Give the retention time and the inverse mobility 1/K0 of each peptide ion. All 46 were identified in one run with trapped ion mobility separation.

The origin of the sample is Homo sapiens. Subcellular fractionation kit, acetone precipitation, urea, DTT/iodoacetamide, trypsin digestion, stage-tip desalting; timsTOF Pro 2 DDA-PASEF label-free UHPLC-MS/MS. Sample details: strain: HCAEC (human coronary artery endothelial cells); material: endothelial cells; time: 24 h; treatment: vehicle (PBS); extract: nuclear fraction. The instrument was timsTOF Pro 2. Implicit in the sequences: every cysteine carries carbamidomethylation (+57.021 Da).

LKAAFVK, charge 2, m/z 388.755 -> 1/K0 0.764, RT 9.9 min
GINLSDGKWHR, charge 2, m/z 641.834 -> 1/K0 0.945, RT 13.1 min
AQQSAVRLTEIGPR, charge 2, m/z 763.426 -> 1/K0 1.046, RT 17.9 min
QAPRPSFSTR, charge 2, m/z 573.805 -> 1/K0 0.891, RT 9.1 min
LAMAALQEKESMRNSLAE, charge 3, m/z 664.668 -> 1/K0 0.898, RT 25.6 min
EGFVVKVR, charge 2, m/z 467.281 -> 1/K0 0.851, RT 15.0 min
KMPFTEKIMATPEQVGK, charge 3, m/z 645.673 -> 1/K0 0.916, RT 25.0 min
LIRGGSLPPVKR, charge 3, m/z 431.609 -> 1/K0 0.770, RT 11.4 min
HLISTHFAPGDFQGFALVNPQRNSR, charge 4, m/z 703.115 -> 1/K0 1.022, RT 37.2 min
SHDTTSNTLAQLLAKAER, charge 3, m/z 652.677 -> 1/K0 0.918, RT 32.5 min
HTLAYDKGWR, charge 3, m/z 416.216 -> 1/K0 0.761, RT 10.8 min
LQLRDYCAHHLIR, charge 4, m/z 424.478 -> 1/K0 0.745, RT 16.0 min
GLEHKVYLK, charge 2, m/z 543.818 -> 1/K0 0.881, RT 9.0 min
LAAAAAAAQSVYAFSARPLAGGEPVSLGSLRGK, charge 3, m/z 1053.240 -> 1/K0 1.197, RT 43.3 min
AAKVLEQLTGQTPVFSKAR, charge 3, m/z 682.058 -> 1/K0 0.898, RT 28.1 min
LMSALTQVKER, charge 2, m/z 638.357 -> 1/K0 0.991, RT 16.0 min
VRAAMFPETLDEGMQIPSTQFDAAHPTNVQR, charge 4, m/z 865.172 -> 1/K0 0.998, RT 40.8 min
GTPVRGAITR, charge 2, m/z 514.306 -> 1/K0 0.885, RT 8.1 min
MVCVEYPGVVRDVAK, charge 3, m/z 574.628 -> 1/K0 0.878, RT 28.5 min
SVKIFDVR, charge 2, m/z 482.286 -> 1/K0 0.846, RT 18.4 min
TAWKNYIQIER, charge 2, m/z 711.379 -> 1/K0 0.990, RT 24.1 min
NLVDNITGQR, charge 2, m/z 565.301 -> 1/K0 0.872, RT 21.9 min
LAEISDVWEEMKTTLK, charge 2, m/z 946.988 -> 1/K0 1.209, RT 44.9 min
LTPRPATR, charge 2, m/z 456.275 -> 1/K0 0.836, RT 7.2 min
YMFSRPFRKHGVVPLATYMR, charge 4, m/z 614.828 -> 1/K0 0.932, RT 26.5 min
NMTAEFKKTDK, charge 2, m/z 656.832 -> 1/K0 0.966, RT 7.9 min
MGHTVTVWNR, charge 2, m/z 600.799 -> 1/K0 0.893, RT 13.4 min
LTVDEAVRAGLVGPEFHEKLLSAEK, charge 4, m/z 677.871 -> 1/K0 0.901, RT 38.4 min
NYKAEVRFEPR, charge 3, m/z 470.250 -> 1/K0 0.811, RT 11.7 min
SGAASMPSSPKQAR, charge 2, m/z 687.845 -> 1/K0 0.982, RT 8.0 min
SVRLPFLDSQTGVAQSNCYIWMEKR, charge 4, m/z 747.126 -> 1/K0 0.955, RT 42.6 min
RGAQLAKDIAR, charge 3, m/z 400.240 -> 1/K0 0.739, RT 8.0 min
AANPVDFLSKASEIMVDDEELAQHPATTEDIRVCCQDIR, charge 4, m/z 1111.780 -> 1/K0 1.147, RT 48.9 min
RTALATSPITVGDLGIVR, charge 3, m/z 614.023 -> 1/K0 0.830, RT 37.9 min
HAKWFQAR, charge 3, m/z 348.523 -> 1/K0 0.706, RT 8.2 min
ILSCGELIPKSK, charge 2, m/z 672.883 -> 1/K0 1.027, RT 19.9 min
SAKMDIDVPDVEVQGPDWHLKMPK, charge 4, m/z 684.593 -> 1/K0 0.914, RT 39.1 min
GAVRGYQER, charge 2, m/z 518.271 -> 1/K0 0.876, RT 6.9 min
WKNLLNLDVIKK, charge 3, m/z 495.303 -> 1/K0 0.786, RT 32.0 min
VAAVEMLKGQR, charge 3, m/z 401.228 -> 1/K0 0.756, RT 15.1 min
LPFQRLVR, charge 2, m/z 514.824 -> 1/K0 0.877, RT 16.5 min
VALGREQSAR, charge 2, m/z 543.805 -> 1/K0 0.912, RT 7.5 min
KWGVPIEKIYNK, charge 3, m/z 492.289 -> 1/K0 0.824, RT 22.8 min
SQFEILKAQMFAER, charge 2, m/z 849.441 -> 1/K0 1.113, RT 35.7 min
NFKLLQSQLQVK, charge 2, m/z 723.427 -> 1/K0 1.051, RT 27.4 min
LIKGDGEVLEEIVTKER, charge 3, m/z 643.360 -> 1/K0 0.940, RT 30.8 min